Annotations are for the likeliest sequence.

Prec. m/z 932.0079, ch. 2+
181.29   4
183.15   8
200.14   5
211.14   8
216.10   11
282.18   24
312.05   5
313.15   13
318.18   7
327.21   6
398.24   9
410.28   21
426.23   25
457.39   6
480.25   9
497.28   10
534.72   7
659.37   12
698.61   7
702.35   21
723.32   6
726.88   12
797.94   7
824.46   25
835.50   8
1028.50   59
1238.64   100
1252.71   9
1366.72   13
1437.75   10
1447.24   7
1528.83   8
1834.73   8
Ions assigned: 183.15 (int PI-CO) | 200.14 (int AK) | 211.14 (int PI) | 216.10 (b2) | 282.18 (int PIA) | 313.15 (b3) | 318.18 (y3) | 398.24 (a4) | 410.28 (int PIAK) | 426.23 (b4) | 480.25 (b5-NH3) | 497.28 (b5) | 702.35 (y7) | 824.46 (y16++) | 835.50 (b8) | 1028.50 (y10) | 1238.64 (y12) | 1366.72 (y13) | 1437.75 (y14) | 1528.83 (b15-NH3)
Potential peptides:
1. TNPIAKPIPQTPESAGNK, probability 0.90
PTMs: none
Chemical formula: C81H135N23O27
Precursor error: +6.2 ppm
Share of listed intensity explained: 80%
Cleavages seen: 8 of 17
Source protein: Nuclear pore complex protein Nup98-Nup96 (NUP98, P52948)
Location: 660-677
Measured neutral mass: 1862.001 Da
Residues whose order the peaks leave open: T1-N2, P7-I8, P9-T11, P12-A15, G16-K18

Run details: Biological source: Homo sapiens. Sample conditions: run type: fraction series; material: cell lysate tryptic digest; method: 2D SCX-RP UHPLC-MS/MS, long gradients; fraction: SCX 100 mM salt step. Fragmentation was done with HCD.